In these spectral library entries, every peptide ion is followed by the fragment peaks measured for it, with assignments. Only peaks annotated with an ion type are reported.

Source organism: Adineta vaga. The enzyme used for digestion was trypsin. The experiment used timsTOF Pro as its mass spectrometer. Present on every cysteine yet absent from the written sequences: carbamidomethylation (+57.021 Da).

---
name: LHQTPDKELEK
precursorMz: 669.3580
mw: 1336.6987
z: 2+
mz: [251.150,379.210,389.240,480.256,646.380,712.354,858.462,959.508,1062.555,1069.538,1070.540,1087.562,1163.612,1191.593,1206.610,1224.625,1337.708]
ab: [7,6,1,3,4,3,7,7,2,2,6,11,1,1,4,18,100]
label: ["b2","b3","y3","b4","y5","int PDKELE","y7","y8","b9","y9-H2O","y9-NH3","y9","a10","b10","y10-H2O","y10","precursor"]
Reliability: secure

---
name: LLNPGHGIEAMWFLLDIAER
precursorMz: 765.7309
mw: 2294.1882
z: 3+
mz: [304.160,341.219,375.200,470.266,488.284,567.295,573.311,581.817,591.286,603.312,632.346,660.331,716.395,802.459,829.477,976.541,1002.533,1133.579,1162.615,1293.676,1319.652,1438.733,1449.721,1466.724,1579.811,2069.031]
ab: [2,3,10,2,21,8,3,7,4,59,3,36,100,6,61,39,24,28,23,2,4,9,3,39,13,13]
label: ["y2","b3","y3","y4-H2O","y4","b11^2","y9-NH3^2","y9^2","int PGHGIE","y5","b6","b12^2","y6","b8","y7","y8","b10","b11","y9","y10","b12","a13","b13-NH3","b13","b14","y18"]
Reliability: probable